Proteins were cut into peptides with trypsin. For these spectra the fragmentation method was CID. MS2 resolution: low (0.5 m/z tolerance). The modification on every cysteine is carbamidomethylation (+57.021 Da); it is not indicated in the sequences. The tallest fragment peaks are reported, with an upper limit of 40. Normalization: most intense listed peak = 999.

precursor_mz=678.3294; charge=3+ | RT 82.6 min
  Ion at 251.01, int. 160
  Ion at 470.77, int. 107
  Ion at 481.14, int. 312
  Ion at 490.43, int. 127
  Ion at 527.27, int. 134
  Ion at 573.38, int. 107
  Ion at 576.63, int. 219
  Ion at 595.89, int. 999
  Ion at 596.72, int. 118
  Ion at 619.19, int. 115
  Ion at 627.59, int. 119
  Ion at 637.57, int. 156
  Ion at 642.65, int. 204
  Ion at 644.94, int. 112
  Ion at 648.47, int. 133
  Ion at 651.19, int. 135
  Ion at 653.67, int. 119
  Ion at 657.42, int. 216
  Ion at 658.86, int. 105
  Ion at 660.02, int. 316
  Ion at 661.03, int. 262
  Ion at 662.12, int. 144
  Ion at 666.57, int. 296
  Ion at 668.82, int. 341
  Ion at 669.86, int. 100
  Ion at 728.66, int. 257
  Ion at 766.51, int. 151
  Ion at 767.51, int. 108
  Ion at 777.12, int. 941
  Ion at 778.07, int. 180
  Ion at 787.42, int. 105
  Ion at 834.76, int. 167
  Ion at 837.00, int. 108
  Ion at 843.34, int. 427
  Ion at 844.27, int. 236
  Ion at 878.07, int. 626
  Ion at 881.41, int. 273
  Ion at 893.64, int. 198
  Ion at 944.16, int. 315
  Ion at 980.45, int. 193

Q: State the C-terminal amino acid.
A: K (lysine).

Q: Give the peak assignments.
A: 619.19 is y5, 766.51 is y6, 881.41 is y7, 980.45 is y8, 595.89 is y10(2+), 728.66 is y13(2+), 777.12 is y14(2+), 834.76 is y15(2+), 878.07 is y16(2+), 481.14 is b4, 843.34 is b8, 470.77 is b9(2+), 527.27 is b10(2+), 576.63 is b11(2+), 837.00 is b15(2+), 893.64 is b16(2+), 944.16 is b17(2+), 251.01 is a2, 844.27 is b8 isotope

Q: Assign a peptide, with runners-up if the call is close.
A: DYSDPPPAPIVDFEELTK (prob. 99%)

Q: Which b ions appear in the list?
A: b4, b8, b9, b10, b11, b15, b16 and b17.

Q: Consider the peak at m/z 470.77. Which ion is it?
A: mz=470.77; ion=b9(2+); description=the first 9 residues (DYSDPPPAP), charge 2+

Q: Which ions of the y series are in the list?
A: y5, y6, y7, y8, y10, y13, y14, y15 and y16.